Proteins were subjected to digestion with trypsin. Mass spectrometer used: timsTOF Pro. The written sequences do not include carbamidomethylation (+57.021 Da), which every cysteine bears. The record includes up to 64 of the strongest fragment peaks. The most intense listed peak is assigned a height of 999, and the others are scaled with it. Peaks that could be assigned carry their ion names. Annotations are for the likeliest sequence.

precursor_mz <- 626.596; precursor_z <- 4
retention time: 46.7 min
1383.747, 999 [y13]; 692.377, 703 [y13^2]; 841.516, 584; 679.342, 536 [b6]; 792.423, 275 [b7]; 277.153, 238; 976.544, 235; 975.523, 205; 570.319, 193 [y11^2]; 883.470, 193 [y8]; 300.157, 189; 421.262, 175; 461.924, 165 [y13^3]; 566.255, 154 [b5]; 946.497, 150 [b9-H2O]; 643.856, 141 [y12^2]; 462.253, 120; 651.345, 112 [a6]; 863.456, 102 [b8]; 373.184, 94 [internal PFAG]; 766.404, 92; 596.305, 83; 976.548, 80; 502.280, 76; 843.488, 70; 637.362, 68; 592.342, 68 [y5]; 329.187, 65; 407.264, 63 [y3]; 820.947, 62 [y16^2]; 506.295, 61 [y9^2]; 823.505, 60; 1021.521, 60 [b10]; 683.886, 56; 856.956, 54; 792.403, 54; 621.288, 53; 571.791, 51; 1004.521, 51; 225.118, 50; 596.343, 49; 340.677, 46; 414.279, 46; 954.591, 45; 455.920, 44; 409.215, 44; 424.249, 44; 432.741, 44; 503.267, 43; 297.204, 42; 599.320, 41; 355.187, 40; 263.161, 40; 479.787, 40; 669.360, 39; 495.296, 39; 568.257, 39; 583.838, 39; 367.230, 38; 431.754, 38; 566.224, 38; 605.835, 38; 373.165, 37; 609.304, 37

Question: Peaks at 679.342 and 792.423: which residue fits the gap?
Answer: The interval measures 113.081 and matches leucine or isoleucine (L/I), residue mass 113.084.

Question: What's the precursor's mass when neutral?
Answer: 2502.355 Da, from (m/z − 1.00728) × 4.

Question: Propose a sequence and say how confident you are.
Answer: HLDEAILATGVPFAGKPGHGQFLK
ID confidence: 90%

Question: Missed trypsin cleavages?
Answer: There are none.

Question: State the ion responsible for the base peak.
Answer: At m/z 1383.747: y13, corresponding to the last 13 residues (PFAGKPGHGQFLK), charge 1+.

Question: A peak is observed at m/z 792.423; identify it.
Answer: m/z 792.423 is assigned as b7, that is, the first 7 residues (HLDEAIL), charge 1+.

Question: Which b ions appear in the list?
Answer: b5, b6, b7, b8 and b10.